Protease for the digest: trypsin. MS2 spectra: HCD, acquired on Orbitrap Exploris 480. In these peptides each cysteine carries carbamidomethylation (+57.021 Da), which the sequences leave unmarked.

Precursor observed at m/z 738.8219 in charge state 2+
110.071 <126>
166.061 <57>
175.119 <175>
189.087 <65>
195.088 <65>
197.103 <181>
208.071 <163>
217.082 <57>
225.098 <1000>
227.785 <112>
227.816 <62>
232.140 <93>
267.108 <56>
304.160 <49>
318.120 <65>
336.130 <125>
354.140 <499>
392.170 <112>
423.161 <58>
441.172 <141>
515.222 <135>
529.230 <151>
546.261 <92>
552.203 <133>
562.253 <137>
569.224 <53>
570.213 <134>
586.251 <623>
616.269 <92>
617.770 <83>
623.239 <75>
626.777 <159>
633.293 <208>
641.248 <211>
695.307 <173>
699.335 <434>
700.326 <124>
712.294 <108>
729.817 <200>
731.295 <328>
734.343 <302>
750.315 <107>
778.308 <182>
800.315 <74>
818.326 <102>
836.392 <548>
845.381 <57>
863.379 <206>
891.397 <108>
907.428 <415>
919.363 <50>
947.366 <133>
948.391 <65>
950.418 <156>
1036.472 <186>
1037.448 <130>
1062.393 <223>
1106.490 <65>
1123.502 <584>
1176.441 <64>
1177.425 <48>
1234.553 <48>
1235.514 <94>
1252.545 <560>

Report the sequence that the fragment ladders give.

A precursor at m/z 738.8219 with charge 2+ means a neutral mass of 1475.629 Da.

In the y series, reading runs from the C-terminus and begins at water plus a proton (19.018):
y1 175.119: +156.101 = R
y2 232.140: +57.021 = G
y3 392.170: +160.030 = C(+57.02)
y4 529.230: +137.060 = H
y5 586.251: +57.021 = G
y6 699.335: +113.084 = L/I
y7 836.392: +137.057 = H
y8 907.428: +71.036 = A
y9 1036.472: +129.044 = E
y10 1123.502: +87.030 = S
y11 1252.545: +129.043 = E
The gap from the last y ion to the whole peptide (MH+) is 224.09, which corresponds to perhaps H + S (order unknown)

Here is the b series, read from the N-terminus and starting from a proton (1.007):
b2 225.098: +224.091 = perhaps H + S (order unknown)
b3 354.140: +129.042 = E
b4 441.172: +87.032 = S
b5 570.213: +129.041 = E
b6 641.248: +71.035 = A
b7 778.308: +137.060 = H
b8 891.397: +113.089 = L/I

The steps fix <224.091>ESEAHLGHCGR, where a mass stands for residues that they leave open. I and L are not distinguished.

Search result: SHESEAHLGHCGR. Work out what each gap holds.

- SH: calculated 224.091, observed 224.091
Total: 1475.632 Da calculated, 1475.629 Da from the precursor.

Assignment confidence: 99%
Marked peaks: b2 at 225.098, y5 at 586.251, y10 at 1123.502, y11 at 1252.545, y7 at 836.392, b3 at 354.140, y6 at 699.335, y8 at 907.428, b6 at 641.248, precursor-H2O^2+ at 729.817, y9 at 1036.472, b7 at 778.308, a2 at 197.103, y1 at 175.119, y12^2+ at 695.307, y11^2+ at 626.777, y4 at 529.230, b4 at 441.172, y10^2+ at 562.253, b5 at 570.213, b5-H2O at 552.203, imm. H at 110.071, b3-H2O at 336.130, y3 at 392.170, b8 at 891.397, a7 at 750.315, y11-NH3 at 1235.514, y2 at 232.140, y11-H2O^2+ at 617.770, b6-H2O at 623.239, internal-GH at 195.088, internal-ES-CO at 189.087, b4-H2O at 423.161, internal-ES at 217.082, internal-HE at 267.108, y5-NH3 at 569.224
Apparently also in the isolation window: RENDTDSEDNSSETSNQER, 3+, precursor 738.30. Ions: y2 at 304.160, b4 at 515.222, y4 at 546.261, b5 at 616.269, y5 at 633.293, b6 at 731.295, y6 at 734.343, b7 at 818.326, y7 at 863.379, b8 at 947.366, y8 at 950.418, y9 at 1037.448, b9 at 1062.393, b10 at 1176.441